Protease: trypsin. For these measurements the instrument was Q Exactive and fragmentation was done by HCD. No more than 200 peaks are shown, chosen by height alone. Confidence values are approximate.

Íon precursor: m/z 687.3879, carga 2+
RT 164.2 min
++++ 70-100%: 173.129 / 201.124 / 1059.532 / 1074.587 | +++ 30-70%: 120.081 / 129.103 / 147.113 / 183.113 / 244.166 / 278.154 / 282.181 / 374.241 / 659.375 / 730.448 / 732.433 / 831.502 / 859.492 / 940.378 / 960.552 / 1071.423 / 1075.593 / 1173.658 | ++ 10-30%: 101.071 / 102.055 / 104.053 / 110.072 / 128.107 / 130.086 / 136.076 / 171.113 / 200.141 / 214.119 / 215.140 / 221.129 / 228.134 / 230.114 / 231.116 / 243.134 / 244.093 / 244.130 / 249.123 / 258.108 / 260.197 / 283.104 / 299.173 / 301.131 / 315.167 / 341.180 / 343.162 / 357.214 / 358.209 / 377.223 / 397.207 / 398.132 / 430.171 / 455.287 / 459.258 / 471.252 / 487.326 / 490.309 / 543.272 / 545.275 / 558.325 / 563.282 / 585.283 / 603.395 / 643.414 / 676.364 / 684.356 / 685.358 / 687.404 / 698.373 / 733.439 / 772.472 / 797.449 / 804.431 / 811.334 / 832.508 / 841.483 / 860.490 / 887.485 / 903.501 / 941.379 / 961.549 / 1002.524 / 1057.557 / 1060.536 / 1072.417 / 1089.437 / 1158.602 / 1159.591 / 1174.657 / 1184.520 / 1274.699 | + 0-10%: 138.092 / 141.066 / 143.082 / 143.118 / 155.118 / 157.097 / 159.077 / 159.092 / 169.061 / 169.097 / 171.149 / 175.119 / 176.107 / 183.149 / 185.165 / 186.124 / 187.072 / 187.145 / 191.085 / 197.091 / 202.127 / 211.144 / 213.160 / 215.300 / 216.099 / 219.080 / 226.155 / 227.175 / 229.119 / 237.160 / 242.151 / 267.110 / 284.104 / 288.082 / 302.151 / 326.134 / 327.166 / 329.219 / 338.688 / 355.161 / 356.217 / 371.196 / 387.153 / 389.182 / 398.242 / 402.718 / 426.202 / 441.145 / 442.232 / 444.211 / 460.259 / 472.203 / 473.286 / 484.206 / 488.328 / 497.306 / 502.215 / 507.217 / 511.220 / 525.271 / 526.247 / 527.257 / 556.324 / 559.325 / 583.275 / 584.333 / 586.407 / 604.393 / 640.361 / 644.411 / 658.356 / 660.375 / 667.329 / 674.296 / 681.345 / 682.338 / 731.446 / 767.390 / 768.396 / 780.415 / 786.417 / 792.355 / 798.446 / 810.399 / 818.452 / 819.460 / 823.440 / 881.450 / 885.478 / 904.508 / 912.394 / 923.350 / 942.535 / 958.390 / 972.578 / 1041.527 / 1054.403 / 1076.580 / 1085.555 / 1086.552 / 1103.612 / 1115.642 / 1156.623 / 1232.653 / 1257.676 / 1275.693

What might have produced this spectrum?
VTVNEVELLVMK
Confidence: 99%

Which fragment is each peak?
- 102.055: Imm-E
- 104.053: Imm-M
- 129.103: y1-H2O
- 130.086: y1-NH3
- 147.113: y1
- 173.129: a2
- 183.113: b2-H2O
- 201.124: b2
- 202.127: b2 M+1
- 278.154: y2
- 282.181: b3-H2O
- 315.167: int(TVN)
- 343.162: int(VNE)
- 356.217: int(ELL)
- 358.209: y6-NH3^2
- 377.223: y3
- 397.207: b4-NH3
- 442.232: int(VNEV)
- 444.211: int(TVNE)
- 455.287: int(VELL)
- 472.203: int(NEVE)
- 473.286: y4-NH3
- 490.309: y4
- 525.271: b5-H2O
- 526.247: b5-NH3
- 543.272: b5
- 603.395: y5
- 604.393: y5 M+1
- 732.433: y6
- 733.439: y6 M+1
- 831.502: y7
- 832.508: y7 M+1
- 942.535: y8-H2O
- 960.552: y8
- 961.549: y8 M+1
- 1057.557: y9-NH3
- 1074.587: y9
- 1075.593: y9 M+1
- 1156.623: y10-NH3
- 1173.658: y10
- 1174.657: y10 M+1
- 1257.676: y11-NH3
- 1274.699: y11
- 1275.693: y11 M+1
Probable co-eluting peptide: FTASVGIQVVGDDLTVTNPK/3 at m/z 687.70, with y2 244.166, b2 249.123, y4 459.258, y5 558.325, b6 563.282, y6 659.375, b7 676.364, b8 804.431, y8 887.485, b9 903.501, y10 1059.532, y11 1158.602